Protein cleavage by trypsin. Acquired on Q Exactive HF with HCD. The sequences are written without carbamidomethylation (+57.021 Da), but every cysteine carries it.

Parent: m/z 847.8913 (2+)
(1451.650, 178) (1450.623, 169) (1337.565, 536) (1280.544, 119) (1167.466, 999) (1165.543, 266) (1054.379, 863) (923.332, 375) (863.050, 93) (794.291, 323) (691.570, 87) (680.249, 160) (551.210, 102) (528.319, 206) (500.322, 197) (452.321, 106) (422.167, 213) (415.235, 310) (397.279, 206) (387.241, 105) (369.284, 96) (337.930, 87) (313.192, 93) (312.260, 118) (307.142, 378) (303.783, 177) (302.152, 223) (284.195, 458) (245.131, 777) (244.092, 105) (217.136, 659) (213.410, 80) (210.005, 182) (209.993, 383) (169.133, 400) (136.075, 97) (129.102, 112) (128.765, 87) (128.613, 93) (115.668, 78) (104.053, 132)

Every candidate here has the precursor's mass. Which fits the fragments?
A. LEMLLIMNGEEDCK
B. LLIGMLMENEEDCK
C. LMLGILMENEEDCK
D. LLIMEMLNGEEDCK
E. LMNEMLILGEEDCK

Chosen: C (LMLGILMENEEDCK). The b and y ions that match come to 4 for A, 10 for B, 13 for C, 4 for D and 5 for E.

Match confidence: 99%
Interpreted peaks:
* 104.053 = imm. M
* 129.102 = y1-18
* 217.136 = a2
* 244.092 = int. EN
* 245.131 = b2
* 284.195 = int. LGI
* 302.152 = int. MLG
* 307.142 = y2
* 387.241 = a4
* 397.279 = int. LGIL
* 415.235 = b4
* 422.167 = y3
* 500.322 = a5
* 528.319 = b5
* 551.210 = y4
* 680.249 = y5
* 794.291 = y6
* 923.332 = y7
* 1054.379 = y8
* 1167.466 = y9
* 1280.544 = y10
* 1337.565 = y11